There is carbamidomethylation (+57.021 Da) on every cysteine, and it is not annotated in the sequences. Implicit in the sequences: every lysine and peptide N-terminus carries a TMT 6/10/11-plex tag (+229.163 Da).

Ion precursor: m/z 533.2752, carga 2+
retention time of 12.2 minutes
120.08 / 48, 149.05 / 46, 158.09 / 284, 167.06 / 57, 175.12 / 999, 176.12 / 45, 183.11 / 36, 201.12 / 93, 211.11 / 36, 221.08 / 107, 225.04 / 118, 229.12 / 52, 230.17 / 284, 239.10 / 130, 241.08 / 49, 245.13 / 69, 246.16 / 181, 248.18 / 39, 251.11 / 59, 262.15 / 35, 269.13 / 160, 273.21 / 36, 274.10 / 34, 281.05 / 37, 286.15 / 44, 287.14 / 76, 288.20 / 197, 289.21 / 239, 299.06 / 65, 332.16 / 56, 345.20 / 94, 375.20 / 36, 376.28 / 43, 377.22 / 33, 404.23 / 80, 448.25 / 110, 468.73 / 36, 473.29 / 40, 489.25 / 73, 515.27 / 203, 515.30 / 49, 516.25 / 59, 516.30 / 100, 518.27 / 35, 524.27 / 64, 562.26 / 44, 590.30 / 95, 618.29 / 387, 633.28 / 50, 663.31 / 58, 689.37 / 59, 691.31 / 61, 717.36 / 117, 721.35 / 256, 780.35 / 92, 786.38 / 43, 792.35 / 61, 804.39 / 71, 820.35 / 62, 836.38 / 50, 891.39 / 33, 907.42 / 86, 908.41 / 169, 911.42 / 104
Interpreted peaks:
mz,ion
158.09,y1-NH3
175.12,y1
201.12,int. EV-CO
211.11,int. EV-H2O
229.12,int. EV
230.17,cleaved tag
245.13,y2-NH3
262.15,y2
274.10,int. SGE
332.16,y3-NH3
345.20,b1
404.23,a2
448.25,y4
489.25,b3
524.27,precursor-H2O^2
590.30,a4
618.29,b4
689.37,a5
717.36,b5
721.35,y7
786.38,b6-H2O
804.39,b6
First choice: DSGEVSSR
Reliability: 0.99
PTMs: only the fixed ones; Elemental formula: C39[13C]4H73N12[15N]O18; Theoretical neutral mass: 1064.5301 Da; Neutral mass: 1064.536 Da; Residues whose order the peaks leave open: S2-G3

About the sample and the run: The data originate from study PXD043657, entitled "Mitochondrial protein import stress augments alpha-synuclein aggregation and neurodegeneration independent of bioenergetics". Sample from Mus musculus. Experimental condition: material: spinal cord, Triton X-100 insoluble fraction; extract: 0.5% Triton X-100 insoluble fraction. enzyme=trypsin. Instrument used: Orbitrap Fusion Lumos.